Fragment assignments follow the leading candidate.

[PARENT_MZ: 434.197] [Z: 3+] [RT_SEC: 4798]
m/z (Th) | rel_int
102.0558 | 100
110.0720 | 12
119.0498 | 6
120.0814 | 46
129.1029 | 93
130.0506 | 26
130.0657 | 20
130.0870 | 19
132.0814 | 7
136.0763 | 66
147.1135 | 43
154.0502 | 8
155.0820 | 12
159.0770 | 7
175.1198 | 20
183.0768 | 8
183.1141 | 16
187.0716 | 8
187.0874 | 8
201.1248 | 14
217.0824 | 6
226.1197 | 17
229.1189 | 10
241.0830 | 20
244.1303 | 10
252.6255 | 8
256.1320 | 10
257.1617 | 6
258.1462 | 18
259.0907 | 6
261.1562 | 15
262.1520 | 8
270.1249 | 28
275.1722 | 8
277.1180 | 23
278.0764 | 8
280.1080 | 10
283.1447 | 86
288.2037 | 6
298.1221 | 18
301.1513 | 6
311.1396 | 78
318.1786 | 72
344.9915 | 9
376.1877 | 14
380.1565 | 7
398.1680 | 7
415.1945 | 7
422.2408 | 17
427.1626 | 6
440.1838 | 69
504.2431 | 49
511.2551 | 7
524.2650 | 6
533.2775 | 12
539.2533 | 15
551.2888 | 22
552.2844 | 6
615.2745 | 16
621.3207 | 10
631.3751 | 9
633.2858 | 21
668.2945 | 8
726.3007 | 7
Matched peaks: y1 +K 147.1135, y2 +N 261.1562, y3 +G 318.1786, y5 +AD 504.2431, y5++ 252.6255, y6 +E 633.2858, b2 +YF 311.1396, b3 +E 440.1838, b4 +V 539.2533, b5 +E 668.2945, y1-H2O 129.1029, y1-NH3 130.0870, y2-NH3 244.1303, y3-NH3 301.1513, y4-H2O 415.1945, y6-H2O 615.2745, a2 283.1447, a4 511.2551, internal AD-CO 159.0770, internal AD 187.0716, internal EV-CO 201.1248, internal EV 229.1189, internal FE 277.1180, internal FEV 376.1877, immonium E 102.0558, immonium F 120.0814, immonium Y 136.0763
Top candidate: YFEVEEADGNK, 0.99
Mods: none | Formula: C57H81N13O22 | Calculated monoisotopic mass: 1299.5619 Da | Backbone bonds with an ion: 8 of 10 | Precursor neutral mass: 1299.569 Da | Residues the ladder does not order: Y1-F2, A7-D8

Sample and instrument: The biological material was derived from Homo sapiens. Experimental condition: material: colorectal tissue, microdissected cells (FFPE); clinical group: adenoma. Proteins were digested with trypsin. Fragmentation type: HCD.